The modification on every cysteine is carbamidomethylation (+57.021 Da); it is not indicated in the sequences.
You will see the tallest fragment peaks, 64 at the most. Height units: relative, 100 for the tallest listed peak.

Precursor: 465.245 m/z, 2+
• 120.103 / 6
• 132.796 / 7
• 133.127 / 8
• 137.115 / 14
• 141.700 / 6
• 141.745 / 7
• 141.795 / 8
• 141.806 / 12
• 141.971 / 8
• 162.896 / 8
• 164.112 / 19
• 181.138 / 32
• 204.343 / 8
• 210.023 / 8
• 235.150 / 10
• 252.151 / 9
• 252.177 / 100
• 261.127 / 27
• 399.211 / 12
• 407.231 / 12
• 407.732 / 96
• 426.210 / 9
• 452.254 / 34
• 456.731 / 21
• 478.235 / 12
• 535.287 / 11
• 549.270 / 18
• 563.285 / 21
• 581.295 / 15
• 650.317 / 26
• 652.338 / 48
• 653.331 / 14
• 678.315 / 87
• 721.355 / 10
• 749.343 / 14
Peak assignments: y1-NH3+ 164.112 | y1+ 181.138 | y2-NH3+ 235.150 | y2+ 252.177 | b2-NH3+ 261.127 | y7-NH3++ 399.211 | y7++ 407.732 | y4+ 452.254 | parent-NH3++ 456.731 | b4+ 478.235 | b5+ 549.270 | y5-H2O+ 563.285 | y5+ 581.295 | a6+ 650.317 | y6+ 652.338 | b6+ 678.315 | a7+ 721.355 | b7+ 749.343
Top hit: DR(+6.02)AEAEAR(+6.02) (99%)
Calculated monoisotopic mass: 928.4765 Da; Intensity explained: 79%; Bond coverage: 7 of 7; Observed mass: 928.475 Da; Order taken from the database: none

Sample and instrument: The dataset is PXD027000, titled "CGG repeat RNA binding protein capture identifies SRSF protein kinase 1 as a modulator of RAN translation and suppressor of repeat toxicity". In terms of species, the sample is from Homo sapiens. Triplex SILAC HEK293T, PP7-tagged RNA baits captured with PCP-3xFLAG on M2 FLAG beads; on-bead DTT reduction and trypsin digestion; 50 cm PepMap C18 nano-LC, 180 min gradient; Orbitrap Fusion. Digestion of the proteins employed trypsin. How were the spectra acquired? On Orbitrap Fusion, using HCD.